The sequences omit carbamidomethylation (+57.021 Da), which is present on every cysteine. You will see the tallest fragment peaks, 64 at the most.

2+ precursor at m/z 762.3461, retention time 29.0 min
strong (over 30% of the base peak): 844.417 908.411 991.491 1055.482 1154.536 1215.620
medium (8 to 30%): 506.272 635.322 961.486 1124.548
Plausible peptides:
#1 AAYYFGSEEAM[+15.9949]IR - high, 90%
Mods: oxidation on M11
Chemical formula: C68H98N16O22S
Error: +0.9 ppm
Cleavages seen: 4 of 12
Measured neutral mass: 1522.678 Da
Peptide ends: one end was not made by the enzyme
Assignments: 506.272 is y4, 635.322 is y5, 844.417 is y8-CH4SO, 908.411 is y8, 991.491 is y9-CH4SO, 1055.482 is y9

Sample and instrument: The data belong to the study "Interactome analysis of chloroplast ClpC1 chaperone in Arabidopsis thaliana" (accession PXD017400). Sample species: Arabidopsis thaliana. Recorded for this sample: material: rosette leaf, StrepTactin affinity eluate. Cleavage enzyme: trypsin. Mass spectrometer: Q Exactive.